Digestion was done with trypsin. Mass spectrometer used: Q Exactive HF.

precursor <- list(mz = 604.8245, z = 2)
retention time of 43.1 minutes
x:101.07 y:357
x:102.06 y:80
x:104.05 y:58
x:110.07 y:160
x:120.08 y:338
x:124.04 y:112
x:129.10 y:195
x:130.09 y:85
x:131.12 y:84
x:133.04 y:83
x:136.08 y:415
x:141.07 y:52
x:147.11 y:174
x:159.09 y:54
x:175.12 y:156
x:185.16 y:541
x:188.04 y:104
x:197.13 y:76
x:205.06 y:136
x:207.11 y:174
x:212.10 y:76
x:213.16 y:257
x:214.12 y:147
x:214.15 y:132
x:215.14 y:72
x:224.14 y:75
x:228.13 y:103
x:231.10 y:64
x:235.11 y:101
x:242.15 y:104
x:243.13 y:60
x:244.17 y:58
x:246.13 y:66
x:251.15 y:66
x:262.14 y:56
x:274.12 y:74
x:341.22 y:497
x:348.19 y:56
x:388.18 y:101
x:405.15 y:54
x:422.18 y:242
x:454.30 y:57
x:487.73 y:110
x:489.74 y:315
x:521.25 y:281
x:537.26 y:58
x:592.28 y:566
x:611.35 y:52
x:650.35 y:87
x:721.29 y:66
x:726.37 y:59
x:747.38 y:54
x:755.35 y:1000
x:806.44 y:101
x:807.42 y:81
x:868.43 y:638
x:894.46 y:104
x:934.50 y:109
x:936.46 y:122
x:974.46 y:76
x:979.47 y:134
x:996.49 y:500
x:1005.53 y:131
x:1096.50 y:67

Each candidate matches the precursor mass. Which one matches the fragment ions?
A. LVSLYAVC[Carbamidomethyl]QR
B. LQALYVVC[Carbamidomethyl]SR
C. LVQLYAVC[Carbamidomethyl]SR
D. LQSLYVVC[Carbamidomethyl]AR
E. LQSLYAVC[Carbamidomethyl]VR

Candidate C: LVQLYAVC[Carbamidomethyl]SR. b and y ions with a match: 3 for A, 4 for B, 10 for C, 2 for D and 2 for E.

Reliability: 0.99
Matched peaks: 101.07 (Q immonium) | 133.04 (C(cam) immonium) | 136.08 (Y immonium) | 175.12 (y1) | 185.16 (a2) | 207.11 (internal YA-CO) | 213.16 (b2) | 214.15 (internal QL-CO) | 228.13 (internal VQ) | 235.11 (internal YA) | 242.15 (internal QL) | 341.22 (b3) | 348.19 (internal LYA) | 405.15 (y3-NH3) | 422.18 (y3) | 454.30 (b4) | 489.74 (y8-H2O++) | 521.25 (y4) | 592.28 (y5) | 755.35 (y6) | 868.43 (y7) | 979.47 (y8-NH3) | 996.49 (y8)
Likely also present: GM[Oxidation]AGAGVLAGFDK, 2+, precursor 605.30. Ions: 147.11 (y1) | 205.06 (b2) | 262.14 (y2) | 537.26 (y5) | 650.35 (y6) | 806.44 (y8) | 934.50 (y10) | 1005.53 (y11)